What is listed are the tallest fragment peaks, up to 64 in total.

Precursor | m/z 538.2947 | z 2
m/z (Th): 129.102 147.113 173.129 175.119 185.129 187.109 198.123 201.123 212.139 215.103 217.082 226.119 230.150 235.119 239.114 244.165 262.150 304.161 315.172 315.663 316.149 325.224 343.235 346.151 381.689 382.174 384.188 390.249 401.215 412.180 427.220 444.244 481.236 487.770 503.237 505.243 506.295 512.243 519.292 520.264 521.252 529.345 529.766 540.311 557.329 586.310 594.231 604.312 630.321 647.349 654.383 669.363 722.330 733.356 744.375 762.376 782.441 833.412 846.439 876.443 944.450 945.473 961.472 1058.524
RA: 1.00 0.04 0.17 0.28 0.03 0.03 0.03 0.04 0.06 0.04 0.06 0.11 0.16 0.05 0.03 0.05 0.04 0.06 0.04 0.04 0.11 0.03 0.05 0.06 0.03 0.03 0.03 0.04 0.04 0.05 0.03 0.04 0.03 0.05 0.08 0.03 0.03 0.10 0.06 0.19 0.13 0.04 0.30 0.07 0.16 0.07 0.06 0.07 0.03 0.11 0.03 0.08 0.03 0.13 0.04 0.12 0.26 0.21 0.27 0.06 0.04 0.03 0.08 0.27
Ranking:
1. TKLEVNM[Oxidation]PK (prob. 99%)
Molecular formula: C46H82N12O15S
Theoretical neutral mass: 1074.5743 Da
Intensity explained: 38%
Bonds covered: 7 of 8
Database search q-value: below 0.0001
Measured neutral mass: 1074.575 Da
Order taken from the database: N6-M7
Fragment annotation:
129.102: y1-H2O
147.113: y1
212.139: b2-H2O
230.150: b2
244.165: y2
325.224: b3-H2O
343.235: b3
487.770: y8++
505.243: y4
506.295: precursor-CH4SO++
540.311: y5-CH4SO
604.312: y5
733.356: y6
782.441: y7-CH4SO
846.439: y7

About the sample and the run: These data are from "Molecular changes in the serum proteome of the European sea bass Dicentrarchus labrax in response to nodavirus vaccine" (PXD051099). Sample organism: Dicentrarchus labrax. The digestion used trypsin. The measurements were made on Orbitrap Exploris 480.